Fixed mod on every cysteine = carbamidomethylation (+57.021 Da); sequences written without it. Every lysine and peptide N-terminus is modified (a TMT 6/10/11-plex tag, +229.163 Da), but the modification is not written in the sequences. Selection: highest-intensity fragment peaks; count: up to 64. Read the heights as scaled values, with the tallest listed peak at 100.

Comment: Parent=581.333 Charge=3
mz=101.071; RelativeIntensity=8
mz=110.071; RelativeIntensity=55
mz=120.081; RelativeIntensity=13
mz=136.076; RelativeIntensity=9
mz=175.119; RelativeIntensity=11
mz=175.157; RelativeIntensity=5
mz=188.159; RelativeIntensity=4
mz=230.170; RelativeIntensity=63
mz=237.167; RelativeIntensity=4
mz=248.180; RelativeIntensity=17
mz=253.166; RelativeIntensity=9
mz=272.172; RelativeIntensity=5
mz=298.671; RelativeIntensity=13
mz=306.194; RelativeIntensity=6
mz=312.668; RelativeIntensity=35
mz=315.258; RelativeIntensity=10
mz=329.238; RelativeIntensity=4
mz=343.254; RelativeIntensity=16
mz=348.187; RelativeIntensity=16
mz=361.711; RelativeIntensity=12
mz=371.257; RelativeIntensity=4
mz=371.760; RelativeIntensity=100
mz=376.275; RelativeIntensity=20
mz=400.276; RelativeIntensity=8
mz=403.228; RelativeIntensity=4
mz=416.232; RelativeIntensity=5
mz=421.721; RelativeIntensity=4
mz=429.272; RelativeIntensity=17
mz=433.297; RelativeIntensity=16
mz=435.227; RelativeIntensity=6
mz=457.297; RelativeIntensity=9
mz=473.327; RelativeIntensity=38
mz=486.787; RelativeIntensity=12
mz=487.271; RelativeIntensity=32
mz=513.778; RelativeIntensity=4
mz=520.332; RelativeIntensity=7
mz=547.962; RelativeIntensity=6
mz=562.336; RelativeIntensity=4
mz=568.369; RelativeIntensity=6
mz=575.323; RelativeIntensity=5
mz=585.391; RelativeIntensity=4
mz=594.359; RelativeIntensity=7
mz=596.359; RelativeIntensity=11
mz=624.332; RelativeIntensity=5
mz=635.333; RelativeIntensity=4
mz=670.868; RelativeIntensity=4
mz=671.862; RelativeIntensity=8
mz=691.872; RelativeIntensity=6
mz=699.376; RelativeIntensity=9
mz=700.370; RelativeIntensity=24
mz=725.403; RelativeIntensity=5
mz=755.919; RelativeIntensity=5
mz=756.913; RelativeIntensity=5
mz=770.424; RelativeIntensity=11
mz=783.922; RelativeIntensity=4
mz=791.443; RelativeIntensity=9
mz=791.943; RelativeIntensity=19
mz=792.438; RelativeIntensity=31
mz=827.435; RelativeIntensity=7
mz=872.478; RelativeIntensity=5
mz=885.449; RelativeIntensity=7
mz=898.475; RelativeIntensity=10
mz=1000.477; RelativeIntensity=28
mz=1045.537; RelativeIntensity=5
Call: IGPASDDDLRPK (very strong, 99%)
PTMs: only the fixed ones; Theoretical neutral mass: 1740.9776 Da; Intensity explained: 45%; From protein: Cell division protein FtsZ (ftsZ, A0A3T1CHA6); Position in protein: 5-16; Protein's organism: Qipengyuania flava
Ion assignments: 376.28: y1 | 473.33: y2 | 237.17: y2++ | 371.76: y4++ | 429.27: y5++ | 486.79: y6++ | 671.86: y10++ | 700.37: y11++ | 343.25: b1 | 400.28: b2 | 568.37: b4 | 770.42: b6 | 885.45: b7 | 1000.48: b8 | 635.33: b10++ | 315.26: a1 | 575.32: parent-H2O+++ | 230.17: whole tag

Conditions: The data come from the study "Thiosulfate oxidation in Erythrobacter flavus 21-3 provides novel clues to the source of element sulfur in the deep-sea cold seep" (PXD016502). Organism(s): Qipengyuania flava. The study asks how the cold-seep bacterium Erythrobacter flavus 21-3, which lacks the Sox complex, oxidises thiosulfate and makes zero-valent sulfur. TMT proteomics compared cells grown in 2216E medium with or without 40 mM thiosulfate, harvested at 18 h and 36 h, in three biological replicates. Candidate genes were then tested with knockout mutants. Recorded for this sample: strain: 21-3; genome: CP032228; material: cells; genotype: wild type; medium: 2216E marine broth in artificial seawater. Proteins were digested with trypsin. Tandem mass spectra were obtained on Q Exactive Plus by means of HCD fragmentation.